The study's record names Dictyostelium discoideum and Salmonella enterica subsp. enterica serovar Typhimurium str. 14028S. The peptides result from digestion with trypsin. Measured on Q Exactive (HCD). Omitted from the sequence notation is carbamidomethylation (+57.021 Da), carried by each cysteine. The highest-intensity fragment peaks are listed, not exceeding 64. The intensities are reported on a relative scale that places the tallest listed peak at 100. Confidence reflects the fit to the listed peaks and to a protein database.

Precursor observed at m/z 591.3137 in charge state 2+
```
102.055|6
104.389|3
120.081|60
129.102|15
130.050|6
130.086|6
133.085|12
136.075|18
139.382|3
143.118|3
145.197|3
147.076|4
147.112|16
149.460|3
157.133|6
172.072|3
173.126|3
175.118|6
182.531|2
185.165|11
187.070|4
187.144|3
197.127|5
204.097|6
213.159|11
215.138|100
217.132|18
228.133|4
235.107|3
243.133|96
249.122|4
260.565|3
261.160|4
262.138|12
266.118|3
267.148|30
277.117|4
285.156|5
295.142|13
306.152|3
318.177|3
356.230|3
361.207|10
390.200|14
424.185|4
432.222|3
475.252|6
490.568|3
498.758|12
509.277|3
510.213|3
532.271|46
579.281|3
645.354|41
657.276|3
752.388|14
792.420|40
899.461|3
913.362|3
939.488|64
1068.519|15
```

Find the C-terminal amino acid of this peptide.
That is lysine (K).

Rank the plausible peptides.
  IEFFLGNVDK	confident, 99%

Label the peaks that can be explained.
immonium E 102.055
immonium F 120.081
y1-H2O 129.102
y1-NH3 130.086
y1 147.112
GN internal 172.072
a2 215.138
b2 243.133
EF-CO internal 249.122
FL internal 261.160
y2 262.138
FF-CO internal 267.148
EF internal 277.117
LGN internal 285.156
FF internal 295.142
y3 361.207
b3 390.200
EFF internal 424.185
FLGN internal 432.222
y4 475.252
y5 532.271
y6 645.354
y7 792.420
y8 939.488
y9 1068.519